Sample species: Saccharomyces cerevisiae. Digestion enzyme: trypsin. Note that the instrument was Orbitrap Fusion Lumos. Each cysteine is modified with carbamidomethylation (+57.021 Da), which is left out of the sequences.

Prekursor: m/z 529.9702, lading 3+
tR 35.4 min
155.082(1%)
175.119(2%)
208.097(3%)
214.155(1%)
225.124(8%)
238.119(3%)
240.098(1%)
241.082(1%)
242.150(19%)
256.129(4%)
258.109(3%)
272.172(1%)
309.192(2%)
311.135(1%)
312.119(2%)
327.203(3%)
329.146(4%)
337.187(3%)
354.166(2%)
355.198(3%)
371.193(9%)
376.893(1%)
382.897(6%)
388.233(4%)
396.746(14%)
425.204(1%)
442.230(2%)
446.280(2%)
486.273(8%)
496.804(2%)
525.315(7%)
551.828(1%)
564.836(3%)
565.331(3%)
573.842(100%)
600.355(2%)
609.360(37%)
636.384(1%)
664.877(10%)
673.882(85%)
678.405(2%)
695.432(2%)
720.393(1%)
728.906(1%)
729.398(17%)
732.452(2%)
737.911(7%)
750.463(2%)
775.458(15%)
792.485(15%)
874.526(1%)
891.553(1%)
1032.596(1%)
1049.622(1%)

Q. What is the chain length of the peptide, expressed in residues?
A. Length: 15 residues.

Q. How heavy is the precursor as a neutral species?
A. The expression (m/z − 1.00728) × 3 evaluates to 1586.889 Da.

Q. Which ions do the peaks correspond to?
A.
ion	m/z
y1 +R	175.119
y2 +P	272.172
y6	695.432
y7 +P	792.485
y7²⁺	396.746
y8 +V	891.553
y8²⁺	446.280
y9²⁺ +T	496.804
y10 +G	1049.622
y10²⁺	525.315
y11²⁺ +P	573.842
y12²⁺ +A	609.360
y13²⁺ +E	673.882
y14²⁺ +Q	737.911
b2 +LQ	242.150
b3 +E	371.193
b4 +A	442.230
y6-NH3	678.405
y7-NH3	775.458
y7-NH3²⁺	388.233
y8-NH3	874.526
y10-NH3	1032.596
y11-H2O²⁺	564.836
y11-NH3²⁺	565.331
y12-H2O²⁺	600.355
y13-H2O²⁺	664.877
y14-H2O²⁺	728.906
y14-NH3²⁺	729.398
b2-NH3	225.124
b3-NH3	354.166
b4-NH3	425.204
a2	214.155
internal PG	155.082
internal PGT-H2O	238.119
internal QE-H2O	240.098
internal PGT	256.129
internal QE	258.109
internal QEA-H2O	311.135
internal QEA	329.146
internal PGTV	355.198

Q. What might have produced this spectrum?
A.
* LQEAPGTVPPGRLPR, probability 99%

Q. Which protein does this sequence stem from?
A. DNA replication licensing factor MCM2 (MCM2, P29469), residues 390 to 404.